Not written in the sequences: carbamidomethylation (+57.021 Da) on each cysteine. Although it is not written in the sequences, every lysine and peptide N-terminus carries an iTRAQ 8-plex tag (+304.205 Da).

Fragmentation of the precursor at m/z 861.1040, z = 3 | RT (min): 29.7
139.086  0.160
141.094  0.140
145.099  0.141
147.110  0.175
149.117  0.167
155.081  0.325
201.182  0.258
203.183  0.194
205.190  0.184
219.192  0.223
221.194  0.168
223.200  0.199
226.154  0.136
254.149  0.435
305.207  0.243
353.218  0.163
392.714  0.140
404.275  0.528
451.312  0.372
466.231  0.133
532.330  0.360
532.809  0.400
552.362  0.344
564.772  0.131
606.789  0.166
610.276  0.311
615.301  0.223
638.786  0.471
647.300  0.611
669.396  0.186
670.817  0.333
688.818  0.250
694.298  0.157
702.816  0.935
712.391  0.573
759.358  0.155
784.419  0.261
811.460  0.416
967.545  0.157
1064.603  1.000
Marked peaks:
ion	m/z
y(1) +K	451.312
y(2) +T	552.362
y(3) +C	712.391
y(4) +V	811.460
y(6) +GV	967.545
y(7) +P	1064.603
y(7)^2+	532.809
b(1) +V	404.275
b(2) +Q	532.330
b(3) +H	669.396
b(4) +D	784.419
b(4)^2+	392.714
b(5)^2+ +M[Oxidation]	466.231
b(7)^2+ +CQ	610.276
b(8)^2+ +G	638.786
b(9)^2+ +Q	702.816
b(10)^2+ +L	759.358
b(9)-17^2+	694.298
PG internal	155.081
PGV internal	254.149
PGVV internal	353.218
First choice: VQHDM[Oxidation]CQGQLPGVVCTK
Estimated probability: 99%
Mods: oxidation on M5 | Molecular formula: C94[13C]14H181N31[15N]2O33S3 | Calculated mass: 2580.3072 Da | Mass error: -6.6 ppm | Cleavages seen: 14 of 16 | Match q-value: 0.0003 | Source protein: Putative fibrillin-2-like (C7M84_002386, A0A3R7PW33) | Location: 173-189 | Neutral mass: 2580.290 Da

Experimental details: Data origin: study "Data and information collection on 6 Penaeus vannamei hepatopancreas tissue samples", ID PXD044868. The sample material stems from Penaeus vannamei. Conditions of this sample: material: hepatopancreas; treatment: white spot syndrome virus infection; time: 12 h post infection. Peptides were produced with trypsin as the protease. Spectra from Q Exactive HF.